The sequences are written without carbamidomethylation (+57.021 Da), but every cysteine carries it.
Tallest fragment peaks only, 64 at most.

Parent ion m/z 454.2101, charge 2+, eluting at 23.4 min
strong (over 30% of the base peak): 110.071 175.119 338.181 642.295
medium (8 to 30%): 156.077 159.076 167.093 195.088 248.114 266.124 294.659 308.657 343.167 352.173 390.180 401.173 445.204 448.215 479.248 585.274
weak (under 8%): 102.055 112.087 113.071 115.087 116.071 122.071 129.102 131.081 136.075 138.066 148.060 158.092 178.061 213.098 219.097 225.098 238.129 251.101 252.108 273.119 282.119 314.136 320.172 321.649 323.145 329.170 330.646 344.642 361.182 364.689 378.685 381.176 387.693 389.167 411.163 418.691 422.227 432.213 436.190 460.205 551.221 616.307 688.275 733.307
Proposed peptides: {"AGHGHSADR": "near certain"}
Calculated mass: 906.4056 Da
Precursor error: +0.0 ppm
Matched intensity: 66%
Neutral mass: 906.406 Da
Order not fixed by the main ion series: A7-D8
Peak identities:
110.07 → imm. H
112.09 → imm. R-17
131.08 → internal SA-28
158.09 → y1-17
159.08 → internal SA
167.09 → internal GH-28
175.12 → y1
195.09 → internal GH
225.10 → internal HS
238.13 → a3
248.11 → b3-18
252.11 → internal GHG
266.12 → b3
273.12 → y2-17
282.12 → internal GHS
321.65 → y6^2
323.15 → b4
361.18 → y3
381.18 → y7-18^2
389.17 → internal GHGH
390.18 → y7^2
411.16 → internal HSAD
418.69 → y8^2
432.21 → a5
445.20 → precursor-18^2
448.22 → y4
460.21 → b5
585.27 → y5
642.30 → y6
733.31 → b8

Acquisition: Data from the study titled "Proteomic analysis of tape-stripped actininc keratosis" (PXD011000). Taxon: Homo sapiens. Sample conditions: material: skin stratum corneum (tape strip); clinical group: normal skin. Proteins were proteolysed with trypsin. Instrument: Q Exactive (fragmentation by HCD).